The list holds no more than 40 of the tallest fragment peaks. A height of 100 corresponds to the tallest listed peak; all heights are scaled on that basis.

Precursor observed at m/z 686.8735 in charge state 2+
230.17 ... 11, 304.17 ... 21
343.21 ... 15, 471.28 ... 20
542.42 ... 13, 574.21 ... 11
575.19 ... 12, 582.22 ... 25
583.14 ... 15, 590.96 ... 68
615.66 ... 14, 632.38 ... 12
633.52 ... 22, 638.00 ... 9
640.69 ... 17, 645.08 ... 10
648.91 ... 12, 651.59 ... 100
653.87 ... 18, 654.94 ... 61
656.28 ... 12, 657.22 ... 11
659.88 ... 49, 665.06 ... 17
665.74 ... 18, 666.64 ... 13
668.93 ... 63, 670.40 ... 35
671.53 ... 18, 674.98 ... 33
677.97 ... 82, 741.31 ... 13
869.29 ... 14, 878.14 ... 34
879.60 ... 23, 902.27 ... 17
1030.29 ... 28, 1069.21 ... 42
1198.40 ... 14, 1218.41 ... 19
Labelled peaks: 304.17 = y2 +ER, 632.38 = y5 +QAE, 902.27 = y8 +AQA, 343.21 = b1 +(+229.16)-L, 471.28 = b2 +Q, 542.42 = b3 +A, 670.40 = b4 +Q, 741.31 = b5 +A, 677.97 = precursor-H2O 2+, 671.53 = b4 isotope
ID: (+229.16)-LQAQAQAEER (high)
Molecular formula: C54[13C]4H98N17[15N]O20; Theoretical neutral mass: 1371.7309 Da; Cleavages seen: 6 of 9; From protein: Capping protein-inhibiting regulator of actin dynamics (CRACD, Q6ZU35); Protein positions: 323-332; Protein's organism: Homo sapiens; Order taken from the database: Q6-E8, E9-R10

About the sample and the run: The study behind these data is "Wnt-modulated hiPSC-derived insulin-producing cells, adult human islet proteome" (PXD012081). The sample was obtained from Homo sapiens. Experimental condition: run type: fraction series; material: hiPSC-derived pancreatic endocrine cells and adult pancreatic islets (mixed in TMT pool); extract: basic pH reversed-phase peptide fraction. Protein digestion was performed with trypsin. MS/MS on Orbitrap Fusion, fragmentation by CID. Fragment tolerance: 0.5 m/z.